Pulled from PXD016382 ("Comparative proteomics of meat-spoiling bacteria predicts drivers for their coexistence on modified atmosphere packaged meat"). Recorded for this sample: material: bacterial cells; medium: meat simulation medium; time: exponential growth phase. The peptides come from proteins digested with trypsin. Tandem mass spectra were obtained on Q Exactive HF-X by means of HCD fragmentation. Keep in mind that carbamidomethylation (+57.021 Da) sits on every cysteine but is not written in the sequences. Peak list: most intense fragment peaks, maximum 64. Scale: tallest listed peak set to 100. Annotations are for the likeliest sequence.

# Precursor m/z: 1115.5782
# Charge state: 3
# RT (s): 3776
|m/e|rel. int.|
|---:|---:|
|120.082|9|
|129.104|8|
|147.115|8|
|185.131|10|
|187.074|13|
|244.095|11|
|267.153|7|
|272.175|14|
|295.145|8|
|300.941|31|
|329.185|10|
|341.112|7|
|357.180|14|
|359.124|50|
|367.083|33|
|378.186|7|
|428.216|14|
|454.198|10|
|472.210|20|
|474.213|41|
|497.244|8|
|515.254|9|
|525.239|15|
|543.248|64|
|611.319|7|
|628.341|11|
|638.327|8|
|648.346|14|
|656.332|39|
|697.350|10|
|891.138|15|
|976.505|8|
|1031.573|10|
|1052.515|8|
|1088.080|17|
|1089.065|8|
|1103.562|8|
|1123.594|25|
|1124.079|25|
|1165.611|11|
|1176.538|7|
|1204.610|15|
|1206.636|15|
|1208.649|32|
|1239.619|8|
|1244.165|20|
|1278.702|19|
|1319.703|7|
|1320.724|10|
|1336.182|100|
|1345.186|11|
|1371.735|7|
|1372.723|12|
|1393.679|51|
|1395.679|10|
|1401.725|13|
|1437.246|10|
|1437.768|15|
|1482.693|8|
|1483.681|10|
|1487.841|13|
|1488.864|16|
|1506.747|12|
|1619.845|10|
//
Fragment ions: y1 +K at 147.115 | y6 at 648.346 | y12 at 1393.679 | y12++ at 697.350 | y13 +I at 1506.747 | y14 +I at 1619.845 | y20++ at 1088.080 | y21++ +A at 1123.594 | y23++ +GI at 1208.649 | y24++ +A at 1244.165 | y25++ +W[Oxidation] at 1345.186 | y26++ +L at 1401.725 | y27++ +A at 1437.246 | b2 +DA at 187.074 | b3 +G at 244.095 | b4 +D at 359.124 | b5 +I at 472.210 | b6 +A at 543.248 | b7 +L at 656.332 | y1-H2O at 129.104 | y25-H2O++ at 1336.182 | b4-H2O at 341.112 | b5-H2O at 454.198 | b6-H2O at 525.239 | b7-H2O at 638.327 | a6 at 515.254 | a7 at 628.341 | IA internal at 185.131 | AGDI internal at 357.180 | imm. F at 120.082
Peptide call: DAGDIALW[Oxidation]AGIAGGAEQIIIPEKEFDMAEVAK (high)
Mods: oxidation on W8; Monoisotopic mass: 3343.6646 Da; Error: +14.4 ppm; Bonds covered: 15 of 31; Protein's organism: Carnobacterium maltaromaticum; Stretches of unproven order: D1-A2, G10-I11, G13-I18, P21-D26, M27-A31